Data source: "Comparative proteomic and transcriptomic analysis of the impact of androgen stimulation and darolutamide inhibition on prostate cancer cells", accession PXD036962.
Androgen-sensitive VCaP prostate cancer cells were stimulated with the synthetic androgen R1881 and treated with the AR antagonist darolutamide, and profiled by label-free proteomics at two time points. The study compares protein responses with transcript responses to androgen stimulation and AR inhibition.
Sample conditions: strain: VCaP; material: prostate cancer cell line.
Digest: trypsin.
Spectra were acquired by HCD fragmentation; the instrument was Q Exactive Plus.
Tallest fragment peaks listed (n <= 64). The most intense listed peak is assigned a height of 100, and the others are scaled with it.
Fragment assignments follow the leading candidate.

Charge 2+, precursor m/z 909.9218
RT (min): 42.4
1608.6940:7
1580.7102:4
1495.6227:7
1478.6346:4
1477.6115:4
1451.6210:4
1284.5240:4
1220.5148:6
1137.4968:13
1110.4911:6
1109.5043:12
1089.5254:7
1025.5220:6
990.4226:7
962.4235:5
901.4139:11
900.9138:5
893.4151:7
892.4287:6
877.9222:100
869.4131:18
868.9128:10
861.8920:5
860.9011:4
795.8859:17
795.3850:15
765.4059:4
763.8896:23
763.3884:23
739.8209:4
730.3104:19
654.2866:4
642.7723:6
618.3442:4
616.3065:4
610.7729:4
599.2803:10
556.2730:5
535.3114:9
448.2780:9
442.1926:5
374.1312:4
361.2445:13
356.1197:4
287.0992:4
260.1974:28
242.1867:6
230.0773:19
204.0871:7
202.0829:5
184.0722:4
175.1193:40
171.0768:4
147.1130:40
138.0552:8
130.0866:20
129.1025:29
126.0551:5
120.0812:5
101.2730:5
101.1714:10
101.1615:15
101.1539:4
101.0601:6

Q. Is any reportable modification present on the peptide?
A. Yes. Modification entry: oxidation on M11.

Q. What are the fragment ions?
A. [(120.0812, "imm(F)"), (129.1025, "y1-H2O"), (130.0866, "y1-NH3"), (147.1130, "y1"), (202.0829, "a2"), (230.0773, "b2"), (242.1867, "y2-H2O"), (260.1974, "y2"), (287.0992, "b3"), (356.1197, "b4-H2O"), (361.2445, "y3"), (374.1312, "b4"), (448.2780, "y4"), (535.3114, "y5"), (618.3442, "y6-CH4SO"), (642.7723, "b11^2"), (730.3104, "b7"), (763.3884, "y14-CH4SO^2"), (763.8896, "y14-CH4SO^2+i"), (795.3850, "y14^2"), (795.8859, "y14^2+i"), (877.9222, "parent-CH4SO^2"), (900.9138, "parent-H2O^2"), (901.4139, "parent-NH3^2"), (990.4226, "b9"), (1089.5254, "y9"), (1109.5043, "a10"), (1137.4968, "b10"), (1284.5240, "b11")]

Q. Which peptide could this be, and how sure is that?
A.
1. NDGSAERPYFM[Oxidation]SSTLK (99%)